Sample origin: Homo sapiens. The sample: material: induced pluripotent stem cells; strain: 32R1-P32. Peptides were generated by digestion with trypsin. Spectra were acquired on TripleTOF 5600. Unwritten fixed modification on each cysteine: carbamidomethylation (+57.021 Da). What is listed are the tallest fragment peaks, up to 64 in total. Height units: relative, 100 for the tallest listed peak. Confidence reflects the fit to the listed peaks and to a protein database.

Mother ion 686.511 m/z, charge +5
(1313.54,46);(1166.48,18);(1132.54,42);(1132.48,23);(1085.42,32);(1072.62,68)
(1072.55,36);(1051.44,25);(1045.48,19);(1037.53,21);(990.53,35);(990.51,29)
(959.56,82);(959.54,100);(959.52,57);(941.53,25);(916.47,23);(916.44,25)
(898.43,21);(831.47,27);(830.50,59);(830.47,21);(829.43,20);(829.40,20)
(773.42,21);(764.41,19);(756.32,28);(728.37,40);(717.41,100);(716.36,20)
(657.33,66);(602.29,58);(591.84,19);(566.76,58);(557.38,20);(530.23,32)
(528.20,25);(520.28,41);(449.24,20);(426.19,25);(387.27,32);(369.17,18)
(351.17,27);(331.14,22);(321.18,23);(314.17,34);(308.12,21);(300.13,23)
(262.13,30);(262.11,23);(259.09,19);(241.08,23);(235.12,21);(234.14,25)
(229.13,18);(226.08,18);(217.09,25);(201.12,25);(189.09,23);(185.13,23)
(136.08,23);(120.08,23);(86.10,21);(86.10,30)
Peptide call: LAEEEDLFDSAHPEEGDLDLASESTAHAQSSK
Assignment confidence: 90%
Modifications: none | Matched intensity: 25% | Cleavages seen: 11 of 31 | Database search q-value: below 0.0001 | Observed mass: 3427.519 Da
Peak assignments:
y3	321.18
y4	449.24
y6	657.33
y7	728.37
y8	829.43
y9	916.44
y10	1045.48
y11	1132.54
y11^2	566.76
y12^2	602.29
b2	185.13
b3	314.17
y9-H2O	898.43
Imm-L/I	86.10
Imm-F	120.08